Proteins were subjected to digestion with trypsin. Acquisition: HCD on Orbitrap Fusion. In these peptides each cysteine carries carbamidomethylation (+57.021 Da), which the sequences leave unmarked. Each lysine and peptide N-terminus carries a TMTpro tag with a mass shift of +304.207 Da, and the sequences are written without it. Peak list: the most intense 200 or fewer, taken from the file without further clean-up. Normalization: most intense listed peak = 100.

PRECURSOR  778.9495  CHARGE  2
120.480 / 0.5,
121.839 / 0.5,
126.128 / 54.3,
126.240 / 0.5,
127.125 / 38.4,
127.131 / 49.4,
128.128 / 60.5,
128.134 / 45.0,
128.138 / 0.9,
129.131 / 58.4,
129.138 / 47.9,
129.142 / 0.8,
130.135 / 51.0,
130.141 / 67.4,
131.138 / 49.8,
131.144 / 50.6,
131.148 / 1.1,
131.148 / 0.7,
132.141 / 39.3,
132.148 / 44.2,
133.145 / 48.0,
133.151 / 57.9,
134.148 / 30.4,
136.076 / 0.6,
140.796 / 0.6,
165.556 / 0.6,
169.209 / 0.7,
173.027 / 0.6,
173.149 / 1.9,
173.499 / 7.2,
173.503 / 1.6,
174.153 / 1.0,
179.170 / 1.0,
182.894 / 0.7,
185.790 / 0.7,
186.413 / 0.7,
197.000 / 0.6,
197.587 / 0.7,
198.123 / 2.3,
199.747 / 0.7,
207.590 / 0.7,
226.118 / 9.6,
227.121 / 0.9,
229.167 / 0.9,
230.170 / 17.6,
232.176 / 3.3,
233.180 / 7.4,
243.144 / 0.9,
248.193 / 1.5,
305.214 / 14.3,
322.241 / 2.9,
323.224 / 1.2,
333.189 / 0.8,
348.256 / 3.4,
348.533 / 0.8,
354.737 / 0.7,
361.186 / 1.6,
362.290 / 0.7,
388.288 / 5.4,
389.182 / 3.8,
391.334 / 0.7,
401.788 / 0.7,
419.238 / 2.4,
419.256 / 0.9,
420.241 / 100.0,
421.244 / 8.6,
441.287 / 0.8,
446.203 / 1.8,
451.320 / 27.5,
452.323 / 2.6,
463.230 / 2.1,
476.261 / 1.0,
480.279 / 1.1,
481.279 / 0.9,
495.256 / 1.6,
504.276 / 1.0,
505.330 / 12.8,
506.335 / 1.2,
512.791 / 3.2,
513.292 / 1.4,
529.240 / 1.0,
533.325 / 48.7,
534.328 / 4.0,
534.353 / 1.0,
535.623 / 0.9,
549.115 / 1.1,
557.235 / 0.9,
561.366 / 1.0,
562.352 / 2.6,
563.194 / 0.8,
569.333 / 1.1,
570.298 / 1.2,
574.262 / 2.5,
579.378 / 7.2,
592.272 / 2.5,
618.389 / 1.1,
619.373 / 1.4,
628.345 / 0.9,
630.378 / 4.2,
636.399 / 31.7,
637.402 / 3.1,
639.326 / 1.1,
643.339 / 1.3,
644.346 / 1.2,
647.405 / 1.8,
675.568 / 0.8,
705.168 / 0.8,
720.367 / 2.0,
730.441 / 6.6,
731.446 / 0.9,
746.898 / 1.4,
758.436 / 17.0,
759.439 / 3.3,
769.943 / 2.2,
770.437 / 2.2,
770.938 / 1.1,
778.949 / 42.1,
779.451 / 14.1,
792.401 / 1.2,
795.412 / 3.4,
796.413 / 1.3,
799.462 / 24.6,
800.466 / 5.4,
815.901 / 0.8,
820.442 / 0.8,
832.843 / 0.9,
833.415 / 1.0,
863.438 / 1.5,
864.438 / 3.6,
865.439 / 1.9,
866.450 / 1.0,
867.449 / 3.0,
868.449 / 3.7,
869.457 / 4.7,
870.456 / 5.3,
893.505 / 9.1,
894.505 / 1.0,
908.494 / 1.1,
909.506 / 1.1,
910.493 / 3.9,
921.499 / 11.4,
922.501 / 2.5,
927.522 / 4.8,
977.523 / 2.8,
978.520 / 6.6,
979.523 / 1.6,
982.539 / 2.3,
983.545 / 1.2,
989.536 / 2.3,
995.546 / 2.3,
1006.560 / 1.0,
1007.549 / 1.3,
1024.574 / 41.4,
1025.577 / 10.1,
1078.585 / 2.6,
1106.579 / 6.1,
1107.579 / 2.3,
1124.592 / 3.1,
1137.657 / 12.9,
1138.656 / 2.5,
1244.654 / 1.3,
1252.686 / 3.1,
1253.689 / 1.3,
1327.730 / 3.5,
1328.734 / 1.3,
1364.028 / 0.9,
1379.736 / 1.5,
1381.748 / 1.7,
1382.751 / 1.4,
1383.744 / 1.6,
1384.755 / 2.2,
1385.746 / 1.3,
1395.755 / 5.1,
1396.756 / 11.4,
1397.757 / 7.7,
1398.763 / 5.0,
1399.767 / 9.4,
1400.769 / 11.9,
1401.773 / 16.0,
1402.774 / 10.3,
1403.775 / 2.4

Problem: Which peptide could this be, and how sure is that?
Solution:
1. DLPQYGQK: 99%

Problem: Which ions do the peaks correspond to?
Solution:
| m/z | ion |
|---|---|
| 451.320 | y(1) |
| 579.378 | y(2) |
| 636.399 | y(3) |
| 799.462 | y(4) |
| 927.522 | y(5) |
| 1024.574 | y(6) |
| 512.791 | y(6) 2+ |
| 1137.657 | y(7) |
| 569.333 | y(7) 2+ |
| 420.241 | b(1) |
| 533.325 | b(2) |
| 630.378 | b(3) |
| 758.436 | b(4) |
| 921.499 | b(5) |
| 978.520 | b(6) |
| 1106.579 | b(7) |
| 561.366 | y(2)-H2O |
| 562.352 | y(2)-NH3 |
| 618.389 | y(3)-H2O |
| 619.373 | y(3)-NH3 |
| 910.493 | y(5)-NH3 |
| 1007.549 | y(6)-NH3 |
| 504.276 | y(6)-NH3 2+ |
| 505.330 | a(2) |
| 730.441 | a(4) |
| 893.505 | a(5) |
| 1078.585 | a(7) |
| 769.943 | precursor-H2O 2+ |
| 778.949 | precursor 2+ |
| 198.123 | int(PQ-CO) |
| 226.118 | int(PQ) |
| 389.182 | int(PQY) |
| 446.203 | int(PQYG) |
| 574.262 | int(PQYGQ) |
| 136.076 | imm. Y |
| 305.214 | whole tag |
| 126.128 | tag reporter |
| 127.125 | tag reporter |
| 127.131 | tag reporter |
| 128.128 | tag reporter |
| 128.134 | tag reporter |
| 128.138 | tag reporter |
| 129.131 | tag reporter |
| 129.138 | tag reporter |
| 129.142 | tag reporter |
| 130.135 | tag reporter |
| 130.141 | tag reporter |
| 131.138 | tag reporter |
| 131.144 | tag reporter |
| 131.148 | tag reporter |
| 131.148 | tag reporter |
| 132.141 | tag reporter |
| 132.148 | tag reporter |
| 133.145 | tag reporter |
| 133.151 | tag reporter |
| 134.148 | tag reporter |
| 227.121 | int(PQ) 13C |
| 421.244 | b(1) 13C |
| 452.323 | y(1) 13C |
| 506.335 | a(2) 13C |
| 513.292 | y(6) 2+ 13C |
| 534.328 | b(2) 13C |
| 637.402 | y(3) 13C |
| 731.446 | a(4) 13C |
| 759.439 | b(4) 13C |
| 779.451 | precursor 2+ 13C |
| 800.466 | y(4) 13C |
| 894.505 | a(5) 13C |
| 922.501 | b(5) 13C |
| 979.523 | b(6) 13C |
| 1025.577 | y(6) 13C |
| 1107.579 | b(7) 13C |
| 1138.656 | y(7) 13C |

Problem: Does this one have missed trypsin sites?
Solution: Zero.

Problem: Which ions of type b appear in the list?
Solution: b1, b2, b3, b4, b5, b6 and b7.

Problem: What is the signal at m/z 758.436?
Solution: m/z 758.436 = b(4); the first 4 residues (DLPQ), charge 1+.

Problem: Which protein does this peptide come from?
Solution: Protein SCAI (Scai, A0A8I6GB80), residues 79 to 86.